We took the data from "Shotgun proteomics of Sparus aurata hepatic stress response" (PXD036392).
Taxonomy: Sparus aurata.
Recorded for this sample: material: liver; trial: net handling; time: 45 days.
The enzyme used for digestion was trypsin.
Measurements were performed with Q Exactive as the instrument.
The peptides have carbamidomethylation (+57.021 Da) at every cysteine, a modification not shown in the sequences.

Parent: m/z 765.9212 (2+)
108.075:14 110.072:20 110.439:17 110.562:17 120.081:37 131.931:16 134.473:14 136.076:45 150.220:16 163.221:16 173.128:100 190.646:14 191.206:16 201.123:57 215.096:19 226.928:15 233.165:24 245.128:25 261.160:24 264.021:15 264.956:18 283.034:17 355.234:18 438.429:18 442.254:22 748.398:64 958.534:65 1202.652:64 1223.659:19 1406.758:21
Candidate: SLQPFPITICNLK
Assignment confidence: probable, 90%
Calculated mass: 1529.8276 Da; Mass error: +0.2 ppm; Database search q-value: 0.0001; From protein: Ribonuclease-like (LOC115568461, A0A671XXQ4); Measured neutral mass: 1529.828 Da
Labelled peaks: a(2) (173.128); y(8) (958.534); y(10) (1202.652); y(6) (748.398); b(2) (201.123); immonium F (120.081); int(PF) (245.128)